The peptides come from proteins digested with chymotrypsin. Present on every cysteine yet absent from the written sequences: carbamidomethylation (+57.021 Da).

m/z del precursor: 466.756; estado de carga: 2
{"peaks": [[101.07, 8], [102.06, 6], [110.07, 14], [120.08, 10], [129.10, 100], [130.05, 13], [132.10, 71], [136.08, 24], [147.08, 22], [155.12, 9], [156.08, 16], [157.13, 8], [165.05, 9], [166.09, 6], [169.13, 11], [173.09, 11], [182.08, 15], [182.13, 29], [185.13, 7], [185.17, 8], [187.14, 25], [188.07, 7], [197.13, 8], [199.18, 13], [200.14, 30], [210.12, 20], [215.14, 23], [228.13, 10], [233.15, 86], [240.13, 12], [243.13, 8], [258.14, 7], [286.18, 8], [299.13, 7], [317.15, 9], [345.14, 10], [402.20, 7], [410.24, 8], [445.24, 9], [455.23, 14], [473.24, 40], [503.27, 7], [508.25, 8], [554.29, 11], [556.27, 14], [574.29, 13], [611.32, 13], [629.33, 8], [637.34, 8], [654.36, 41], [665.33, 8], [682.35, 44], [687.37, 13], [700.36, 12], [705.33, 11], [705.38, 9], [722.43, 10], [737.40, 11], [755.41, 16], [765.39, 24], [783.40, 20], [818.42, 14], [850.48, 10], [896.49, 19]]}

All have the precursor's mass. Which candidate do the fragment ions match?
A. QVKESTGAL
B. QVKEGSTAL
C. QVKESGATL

C, that is, QVKESGATL. The matched b and y ions number 3 for A, 4 for B and 6 for C.

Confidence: 99%
Peak assignments:
- y1, 132.10
- y2, 233.15
- y7, 705.38
- b2, 228.13
- b6, 629.33
- b7, 700.36
- y2-H2O, 215.14
- y3-H2O, 286.18
- y7-H2O, 687.37
- b2-H2O, 210.12
- b5-H2O, 554.29
- b6-H2O, 611.32
- b7-H2O, 682.35
- b8-H2O, 783.40
- a1, 101.07
- a2, 200.14
- int(SGAT), 317.15
- int(ESGA), 345.14
- int(KESG), 402.20
- E immonium, 102.06